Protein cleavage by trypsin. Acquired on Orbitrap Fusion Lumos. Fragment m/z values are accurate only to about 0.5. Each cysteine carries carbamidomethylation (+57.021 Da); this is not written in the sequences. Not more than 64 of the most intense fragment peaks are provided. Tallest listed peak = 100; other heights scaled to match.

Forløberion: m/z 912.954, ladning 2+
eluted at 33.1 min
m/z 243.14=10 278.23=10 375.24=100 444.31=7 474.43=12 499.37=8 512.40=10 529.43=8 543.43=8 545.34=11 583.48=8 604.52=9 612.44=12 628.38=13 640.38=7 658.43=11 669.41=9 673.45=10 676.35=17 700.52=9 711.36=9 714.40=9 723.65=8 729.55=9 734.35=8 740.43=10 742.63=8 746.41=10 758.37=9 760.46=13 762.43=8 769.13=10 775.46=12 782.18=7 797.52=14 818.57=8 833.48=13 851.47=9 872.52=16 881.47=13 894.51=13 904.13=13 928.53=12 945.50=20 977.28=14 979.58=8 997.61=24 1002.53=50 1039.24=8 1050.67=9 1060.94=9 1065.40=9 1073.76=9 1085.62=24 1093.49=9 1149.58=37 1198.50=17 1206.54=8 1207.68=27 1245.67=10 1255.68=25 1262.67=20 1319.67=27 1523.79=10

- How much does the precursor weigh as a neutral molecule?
  1823.893 Da, where the mass equals 2 times (m/z − 1.00728).

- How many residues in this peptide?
  Length: 18 residues.

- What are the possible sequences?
  TSLGFGLM[Oxidation]GGQSQAVPMK (0.99)

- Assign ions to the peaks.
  [(278.23, "y2"), (375.24, "y3"), (474.43, "y4"), (545.34, "y5 or b6-18"), (658.43, "b7-18"), (673.45, "y6"), (676.35, "b7"), (734.35, "y14^2+"), (760.46, "y7"), (762.43, "y15^2+"), (904.13, "precursor-18^2+"), (928.53, "y9-17"), (945.50, "y9"), (1002.53, "y10"), (1065.40, "b11"), (1149.58, "y11"), (1245.67, "y12-17"), (1262.67, "y12"), (1319.67, "y13"), (1523.79, "y15")]

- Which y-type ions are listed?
  y2, y3, y4, y6, y7, y9, y10, y11, y12, y13, y14 and y15.

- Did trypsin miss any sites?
  Missed cleavages: none.

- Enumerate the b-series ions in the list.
  b7 and b11.